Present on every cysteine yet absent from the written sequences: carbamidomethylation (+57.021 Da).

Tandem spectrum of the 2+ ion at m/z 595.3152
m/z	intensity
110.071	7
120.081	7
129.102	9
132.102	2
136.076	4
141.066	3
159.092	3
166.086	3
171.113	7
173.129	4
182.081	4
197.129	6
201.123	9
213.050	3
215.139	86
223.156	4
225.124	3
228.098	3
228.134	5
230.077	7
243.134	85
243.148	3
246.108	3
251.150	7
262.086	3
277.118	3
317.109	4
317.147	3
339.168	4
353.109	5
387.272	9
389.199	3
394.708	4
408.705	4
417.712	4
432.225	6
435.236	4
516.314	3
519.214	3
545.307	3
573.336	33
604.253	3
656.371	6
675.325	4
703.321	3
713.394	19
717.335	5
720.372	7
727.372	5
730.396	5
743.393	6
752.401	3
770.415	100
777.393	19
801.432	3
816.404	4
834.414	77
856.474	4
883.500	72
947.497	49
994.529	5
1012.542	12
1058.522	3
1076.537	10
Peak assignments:
132.102  y(1)
171.113  int LG
215.139  a(2)
225.124  b(2)-H2O
228.134  int LGG
243.134  b(2)
262.086  int GGM(ox)
387.272  y(3)
389.199  y(7) 2+
408.705  y(8)-H2O 2+
417.712  y(8) 2+
516.314  y(4)
573.336  y(5)
656.371  y(6)-CH4SO
713.394  y(7)-CH4SO
720.372  y(6)
770.415  y(8)-CH4SO
777.393  y(7)
816.404  y(8)-H2O
834.414  y(8)
883.500  y(9)-CH4SO
947.497  y(9)
994.529  b(10)-CH4SO
1012.542  y(10)-CH4SO
1058.522  b(10)
1076.537  y(10)
Call: LELGGM(ox)GERVL (confidence 0.99)
Molecular formula: C50H88N14O17S | Calculated mass: 1188.6173 Da | Precursor mass error: -1.2 ppm | Matched intensity: 79% | Bond coverage: 9 of 10 | Source protein: Sodium/potassium-transporting ATPase subunit alpha (eat-6, Q27461) | Position in protein: 516-526 | Observed mass: 1188.616 Da | Residues whose order the peaks leave open: R9-V10

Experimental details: Sample species: Caenorhabditis elegans. Experimental condition: strain: syp-4::ha(ie29); gfp::cosa-1(meIs8); genotype: HA-tagged SYP-4, GFP-tagged COSA-1; material: meiotic nuclei from germline; time: young adult (48 hours after L1); medium: peptone-enriched nematode growth medium with E. coli OP50; treatment: bait: anti-HA antibody (SYP-4::HA); extract: anti-HA immunoprecipitation, in-gel digestion. enzyme=chymotrypsin.